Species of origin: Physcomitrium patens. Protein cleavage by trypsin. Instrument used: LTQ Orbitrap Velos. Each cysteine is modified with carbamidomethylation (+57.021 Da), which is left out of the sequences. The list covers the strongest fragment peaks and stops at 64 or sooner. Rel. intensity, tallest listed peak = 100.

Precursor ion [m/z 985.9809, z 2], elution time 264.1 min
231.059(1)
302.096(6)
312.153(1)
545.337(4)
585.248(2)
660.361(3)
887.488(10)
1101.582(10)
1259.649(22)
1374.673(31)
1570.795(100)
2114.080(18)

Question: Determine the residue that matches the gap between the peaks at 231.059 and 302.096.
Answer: They sit 71.037 apart, and that matches alanine (A) (residue mass 71.037).

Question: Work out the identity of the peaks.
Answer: y5 545.337, y6 +D 660.361, y8 +NI 887.488, y10 +DV 1101.582, y12 +GT 1259.649, y13 +D 1374.673, y15 +PV 1570.795, b2 +DD 231.059, b3 +A 302.096, internal PVD 312.153, internal PVDGTD 585.248

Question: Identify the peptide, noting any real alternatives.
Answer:
* DDAVPVDGTDVNIDALVSR - high, 90%

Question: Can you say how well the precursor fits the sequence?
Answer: The calculated m/z comes out at 985.9869, for an error of -6.1 ppm.

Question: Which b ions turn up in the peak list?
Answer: b2 and b3.